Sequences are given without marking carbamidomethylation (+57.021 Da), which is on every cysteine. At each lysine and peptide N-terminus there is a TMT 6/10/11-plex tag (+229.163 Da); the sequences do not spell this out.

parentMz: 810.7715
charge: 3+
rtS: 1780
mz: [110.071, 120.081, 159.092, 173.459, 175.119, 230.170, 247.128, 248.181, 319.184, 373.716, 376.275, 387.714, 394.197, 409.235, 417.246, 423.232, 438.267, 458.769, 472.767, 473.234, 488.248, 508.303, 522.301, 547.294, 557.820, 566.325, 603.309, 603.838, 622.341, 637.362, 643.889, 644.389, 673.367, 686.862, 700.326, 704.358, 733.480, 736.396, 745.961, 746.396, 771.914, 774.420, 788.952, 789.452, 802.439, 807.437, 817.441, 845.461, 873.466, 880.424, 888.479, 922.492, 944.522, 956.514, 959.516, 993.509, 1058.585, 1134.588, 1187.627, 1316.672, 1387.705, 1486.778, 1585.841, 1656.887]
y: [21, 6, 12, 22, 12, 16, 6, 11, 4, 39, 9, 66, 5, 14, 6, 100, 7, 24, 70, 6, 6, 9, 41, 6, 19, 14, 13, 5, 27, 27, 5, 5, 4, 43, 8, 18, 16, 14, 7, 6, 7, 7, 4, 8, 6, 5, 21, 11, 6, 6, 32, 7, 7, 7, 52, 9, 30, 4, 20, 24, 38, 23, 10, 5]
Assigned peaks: 175.12 [y1]; 417.25 [y3]; 603.31 [y5]; 704.36 [y6]; 817.44 [y7]; 888.48 [y8]; 959.52 [y9]; 1058.59 [y10]; 1187.63 [y11]; 1316.67 [y12]; 1387.71 [y13]; 1486.78 [y14]; 1585.84 [y15]; 1656.89 [y16]; 438.27 [b2]; 566.33 [b3]; 637.36 [b4]; 319.18 [b4++]; 774.42 [b5]; 387.71 [b5++]; 845.46 [b6]; 423.23 [b6++]; 944.52 [b7]; 472.77 [b7++]; 522.30 [b8++]; 557.82 [b9++]; 622.34 [b10++]; 686.86 [b11++]; 736.40 [b12++]; 771.91 [b13++]; 807.44 [b14++]; 110.07 [imm H]; 230.17 [whole tag]
Top candidate: AHQAHAVVAEEVAALTGELER (near certain, 99%)
Mods: only the fixed ones
Formula: C102[13C]4H173N30[15N]O34
Monoisotopic mass: 2429.2866 Da
Precursor mass error: +2.5 ppm
Explained intensity: 74%
Bond coverage: 17 of 20
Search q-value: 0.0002
Source protein: Zinc finger HIT domain-containing protein 2 (ZNHIT2, Q9UHR6)
Position in protein: 364-384
Species: Homo sapiens
Precursor neutral mass: 2429.293 Da

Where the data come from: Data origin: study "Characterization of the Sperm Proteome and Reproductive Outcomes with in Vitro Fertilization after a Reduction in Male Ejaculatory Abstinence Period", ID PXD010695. Species: Homo sapiens. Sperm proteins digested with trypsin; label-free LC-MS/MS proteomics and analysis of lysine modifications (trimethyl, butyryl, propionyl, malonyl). Proteolysis was carried out with trypsin. The instrument was Orbitrap Fusion, and the fragmentation method was HCD.